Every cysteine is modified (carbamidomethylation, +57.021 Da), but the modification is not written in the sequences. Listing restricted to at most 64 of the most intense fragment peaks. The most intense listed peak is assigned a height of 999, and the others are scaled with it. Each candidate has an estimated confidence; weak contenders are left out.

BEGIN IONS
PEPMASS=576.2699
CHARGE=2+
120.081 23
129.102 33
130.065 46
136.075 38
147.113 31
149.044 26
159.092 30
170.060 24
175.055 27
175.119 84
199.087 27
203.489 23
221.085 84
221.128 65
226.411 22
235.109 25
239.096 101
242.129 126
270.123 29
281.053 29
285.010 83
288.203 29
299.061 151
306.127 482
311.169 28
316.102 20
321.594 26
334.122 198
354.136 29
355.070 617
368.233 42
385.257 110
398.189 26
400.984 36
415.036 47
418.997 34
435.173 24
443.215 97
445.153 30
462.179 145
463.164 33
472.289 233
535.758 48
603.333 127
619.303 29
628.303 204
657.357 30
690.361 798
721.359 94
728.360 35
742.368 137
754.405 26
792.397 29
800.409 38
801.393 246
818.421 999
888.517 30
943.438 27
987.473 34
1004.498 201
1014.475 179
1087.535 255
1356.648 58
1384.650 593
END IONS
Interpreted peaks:
- 175.119: y1
- 288.203: y2
- 385.257: y3
- 472.289: y4
- 603.333: y5
- 690.361: y6
- 818.421: y7
- 1004.498: y8
- 334.122: b2
- 462.179: b3
- 368.233: y3-NH3
- 800.409: y7-H2O
- 801.393: y7-NH3
- 987.473: y8-NH3
- 270.123: b2-CH4SO
- 445.153: b3-NH3
- 306.127: a2
- 159.092: imm W
Candidates, best first:
1) M(ox)WQSMSPLR (prob. 99%)
PTMs: oxidation on M1
Elemental formula: C49H78N14O14S2
Error: -0.9 ppm
Share of listed intensity explained: 51%
Bond coverage: 8 of 8
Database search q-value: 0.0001
Observed mass: 1150.525 Da
Residues the ladder does not order: none

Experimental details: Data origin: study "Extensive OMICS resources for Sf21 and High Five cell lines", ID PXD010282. The study covers Spodoptera frugiperda and Trichoplusia ni. The sample: strain: High Five; material: cells; extract: tryptic peptides, high pH reversed-phase prefractionated; method: MaxQuant Andromeda peak list, HCD FTMS. Proteolytic enzyme: trypsin. Charge deconvolution was applied to those fragments whose charge was readable.